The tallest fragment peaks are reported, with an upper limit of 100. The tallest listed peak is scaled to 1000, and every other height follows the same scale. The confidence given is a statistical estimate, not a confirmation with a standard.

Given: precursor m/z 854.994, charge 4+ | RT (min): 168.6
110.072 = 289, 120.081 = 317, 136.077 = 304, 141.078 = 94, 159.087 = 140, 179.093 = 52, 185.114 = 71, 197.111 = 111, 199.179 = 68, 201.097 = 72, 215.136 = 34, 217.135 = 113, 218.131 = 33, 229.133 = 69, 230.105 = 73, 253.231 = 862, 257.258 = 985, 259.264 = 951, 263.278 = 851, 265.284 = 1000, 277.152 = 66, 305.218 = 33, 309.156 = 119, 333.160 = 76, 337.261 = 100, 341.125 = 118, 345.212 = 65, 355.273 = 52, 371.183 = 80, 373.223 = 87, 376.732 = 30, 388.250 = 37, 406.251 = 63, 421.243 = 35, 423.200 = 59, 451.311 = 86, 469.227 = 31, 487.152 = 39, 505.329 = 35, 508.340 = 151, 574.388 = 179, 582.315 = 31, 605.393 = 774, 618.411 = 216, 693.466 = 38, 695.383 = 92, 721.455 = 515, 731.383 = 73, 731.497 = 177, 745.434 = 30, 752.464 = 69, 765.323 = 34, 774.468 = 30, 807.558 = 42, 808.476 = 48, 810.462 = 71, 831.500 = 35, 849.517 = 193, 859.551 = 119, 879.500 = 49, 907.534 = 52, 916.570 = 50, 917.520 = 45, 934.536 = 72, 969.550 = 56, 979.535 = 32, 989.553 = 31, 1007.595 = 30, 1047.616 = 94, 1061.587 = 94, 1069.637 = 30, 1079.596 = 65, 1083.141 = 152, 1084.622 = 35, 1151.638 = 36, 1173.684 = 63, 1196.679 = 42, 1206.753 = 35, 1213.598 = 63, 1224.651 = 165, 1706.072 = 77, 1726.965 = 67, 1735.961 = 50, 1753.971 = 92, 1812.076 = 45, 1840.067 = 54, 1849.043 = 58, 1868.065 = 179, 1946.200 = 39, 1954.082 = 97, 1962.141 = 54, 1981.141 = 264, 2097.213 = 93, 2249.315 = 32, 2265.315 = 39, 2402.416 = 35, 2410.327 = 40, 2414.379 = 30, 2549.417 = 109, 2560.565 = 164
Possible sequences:
1) (tmtpro)-TVLLQGGEALPFSHLILATGSTGPFPGK(tmtpro) (0.99)
Modified residues: a TMTpro tag on the N-terminus and a TMTpro tag on K28
Chemical formula: C146[13C]14H256N34[15N]4O43
Calculated monoisotopic mass: 3415.9365 Da
Matched intensity: 27%
Bonds covered: 17 of 27
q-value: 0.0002
Fragment matches:
| m/z | ion |
|---|---|
| 110.07 | H immonium |
| 120.08 | F immonium |
| 376.73 | y4^2 |
| 451.31 | y1 |
| 505.33 | b2 |
| 508.34 | y2 |
| 605.39 | y3 |
| 618.41 | b3 |
| 695.38 | int(PFSHLI) |
| 731.50 | b4 |
| 752.46 | y4 |
| 849.52 | y5 |
| 859.55 | b5 |
| 916.57 | b6 |
| 934.54 | b15^2 |
| 1007.60 | y7 |
| 1047.62 | b17^2 |
| 1083.14 | b18^2 |
| 1084.62 | b8-H2O |
| 1151.64 | y9 |
| 1173.68 | b9 |
| 1196.68 | b21-H2O^2 |
| 1840.07 | a15 |
| 1868.07 | b15 |
| 1981.14 | b16 |
| 2249.32 | b19-NH3 |
| 2410.33 | b21 |

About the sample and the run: The sample comes from Cricetulus griseus. Conditions of this sample: run type: fraction series; strain: CHO-K1 GS; material: cells; extract: tryptic peptides, high pH reversed-phase fraction; fraction: fraction 4. The digestion used trypsin. What were the spectra measured on? timsTOF Pro.